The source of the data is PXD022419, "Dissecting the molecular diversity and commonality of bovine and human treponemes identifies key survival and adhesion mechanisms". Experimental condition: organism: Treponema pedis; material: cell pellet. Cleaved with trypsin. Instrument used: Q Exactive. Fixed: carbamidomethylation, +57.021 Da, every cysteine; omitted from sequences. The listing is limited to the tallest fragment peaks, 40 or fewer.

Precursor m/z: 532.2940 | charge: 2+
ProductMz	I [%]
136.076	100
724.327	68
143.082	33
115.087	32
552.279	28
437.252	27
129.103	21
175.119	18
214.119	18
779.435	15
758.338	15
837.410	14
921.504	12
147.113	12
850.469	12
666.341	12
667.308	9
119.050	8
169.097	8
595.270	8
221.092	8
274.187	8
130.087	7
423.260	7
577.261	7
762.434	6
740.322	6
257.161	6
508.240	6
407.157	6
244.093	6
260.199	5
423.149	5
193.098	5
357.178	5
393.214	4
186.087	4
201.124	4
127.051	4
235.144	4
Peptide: AAAAINEYLK (prob. 99%)
PTMs: none
Molecular formula: C48H78N12O15
Calculated monoisotopic mass: 1062.5710 Da
Error: +2.3 ppm
Intensity explained: 52%
Bond coverage: 7 of 9
Protein: Oxidoreductase (gltA, S5ZM04)
Residues: 494-503
Order not shown by the fragments: N6-E7
Fragment ions: a2 at 115.087; y1-H2O at 129.103; y1-NH3 at 130.087; immonium Y at 136.076; b2 at 143.082; y1 at 147.113; b3 at 214.119; int. NE at 244.093; y2 at 260.199; int. INE at 357.178; int. NEY at 407.157; y3 at 423.260; y5 at 666.341; y6 at 779.435; y7 at 850.469; y8 at 921.504
Further peaks fit a co-eluting peptide: KTYDSYLGDDYVR (3+), giving y1 at 175.119; y2 at 274.187; b3 at 393.214; y3 at 437.252; b4 at 508.240; y4 at 552.279; b5 at 595.270; y5 at 667.308; y6 at 724.327; b6 at 758.338; y7 at 837.410